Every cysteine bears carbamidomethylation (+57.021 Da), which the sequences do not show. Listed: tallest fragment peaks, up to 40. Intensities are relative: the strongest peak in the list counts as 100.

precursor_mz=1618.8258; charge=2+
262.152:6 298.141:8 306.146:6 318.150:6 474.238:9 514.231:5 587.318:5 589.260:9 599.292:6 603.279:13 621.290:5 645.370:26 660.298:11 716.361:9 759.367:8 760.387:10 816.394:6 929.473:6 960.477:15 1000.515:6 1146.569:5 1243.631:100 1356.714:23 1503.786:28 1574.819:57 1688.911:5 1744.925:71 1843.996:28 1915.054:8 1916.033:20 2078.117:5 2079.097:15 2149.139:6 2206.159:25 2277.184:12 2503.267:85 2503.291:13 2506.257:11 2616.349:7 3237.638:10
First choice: ESVSFALPEAGAYAVGIAFLPSVAEDAAAAVSR (confidence 0.99)
Chemical formula: C146H226N36O47 | Error: -0.9 ppm | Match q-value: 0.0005 | From protein: Glutamate synthase (NADPH) large chain (gltB1, A0ABY3ZAX9) | Residues: 96-128 | Measured neutral mass: 3235.637 Da | Residues the ladder does not order: E1-A6, P8-E9, A12-A14, G16-I17, S22-V23, A24-D26, A27-V31, S32-R33
Explained peaks:
mz,ion
262.15,y2
645.37,y7
1146.57,y12
1243.63,y13
1356.71,y14
1503.79,y15
1574.82,y16
1744.93,y18
1844.00,y19
2149.14,y22
2206.16,y23
2503.29,y26
621.29,b6
960.48,b9
2277.18,b23
298.14,b3-H2O
603.28,b6-H2O
716.36,b7-H2O
306.15,internal-SFA
589.26,internal-PEAGAY

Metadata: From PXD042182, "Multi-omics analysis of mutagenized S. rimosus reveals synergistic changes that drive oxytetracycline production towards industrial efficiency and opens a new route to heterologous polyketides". Sample from Streptomyces rimosus subsp. rimosus. The proteins underwent trypsin digestion. The mass spectrometer was Q Exactive HF. Peaks come from MaxQuant's processed lists, in which most multiply charged fragments are given as 1+.